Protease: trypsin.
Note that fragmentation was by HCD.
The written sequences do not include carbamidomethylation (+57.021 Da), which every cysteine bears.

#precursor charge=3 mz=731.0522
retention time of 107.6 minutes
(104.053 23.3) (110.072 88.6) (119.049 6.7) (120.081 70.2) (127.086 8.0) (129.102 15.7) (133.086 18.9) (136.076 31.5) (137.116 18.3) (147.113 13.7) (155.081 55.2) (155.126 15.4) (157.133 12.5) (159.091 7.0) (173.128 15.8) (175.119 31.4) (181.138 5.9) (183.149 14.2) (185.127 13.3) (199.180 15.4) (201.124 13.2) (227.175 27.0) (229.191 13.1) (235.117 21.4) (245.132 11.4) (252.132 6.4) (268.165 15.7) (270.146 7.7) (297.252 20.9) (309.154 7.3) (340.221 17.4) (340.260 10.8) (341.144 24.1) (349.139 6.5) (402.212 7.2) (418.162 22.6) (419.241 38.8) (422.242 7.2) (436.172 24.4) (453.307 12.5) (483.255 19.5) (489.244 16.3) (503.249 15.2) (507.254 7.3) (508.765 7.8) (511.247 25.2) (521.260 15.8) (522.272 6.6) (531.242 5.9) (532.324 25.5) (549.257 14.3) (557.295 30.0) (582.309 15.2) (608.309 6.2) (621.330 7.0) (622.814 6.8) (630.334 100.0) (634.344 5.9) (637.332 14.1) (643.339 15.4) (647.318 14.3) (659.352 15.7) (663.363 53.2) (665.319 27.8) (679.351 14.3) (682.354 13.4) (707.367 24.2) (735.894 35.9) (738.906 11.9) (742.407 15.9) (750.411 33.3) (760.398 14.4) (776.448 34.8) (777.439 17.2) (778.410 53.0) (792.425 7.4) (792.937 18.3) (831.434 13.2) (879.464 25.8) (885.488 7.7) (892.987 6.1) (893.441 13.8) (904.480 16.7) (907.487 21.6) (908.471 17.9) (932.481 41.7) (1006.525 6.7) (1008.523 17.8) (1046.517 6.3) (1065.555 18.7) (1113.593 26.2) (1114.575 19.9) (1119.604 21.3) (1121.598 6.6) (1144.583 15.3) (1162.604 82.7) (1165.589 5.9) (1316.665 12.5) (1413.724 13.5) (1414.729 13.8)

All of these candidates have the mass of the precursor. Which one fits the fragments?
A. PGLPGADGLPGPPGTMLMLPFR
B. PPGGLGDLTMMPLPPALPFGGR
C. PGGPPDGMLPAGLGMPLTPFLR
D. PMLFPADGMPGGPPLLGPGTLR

Which one? A, PGLPGADGLPGPPGTMLMLPFR. The number of matched b and y ions is 21 for A, 5 for B, 4 for C and 2 for D.

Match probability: 0.99
Ion assignments:
immonium M 104.053
immonium F 120.081
a2 127.086
b2 155.081
y1 175.119
internal ML 245.132
internal PGP 252.132
b3 268.165
internal GPPG 309.154
internal PGAD 341.144
y3-NH3 402.212
y3 419.241
b5 422.242
internal PGPPGT 507.254
internal PGADGL 511.247
y4 532.324
b7 608.309
y11-H2O++ 621.330
y11++ 630.334
a8 637.332
b8-H2O 647.318
y5 663.363
b8 665.319
y13++ 707.367
a9 750.411
b9-H2O 760.398
y6 776.448
b9 778.410
y15++ 792.425
a11 904.480
y7 907.487
b11 932.481
y8 1008.523
y9 1065.555
y10-H2O 1144.583
y10 1162.604
b14-H2O 1165.589
y12 1316.665
y13 1413.724
y13 isotope 1414.729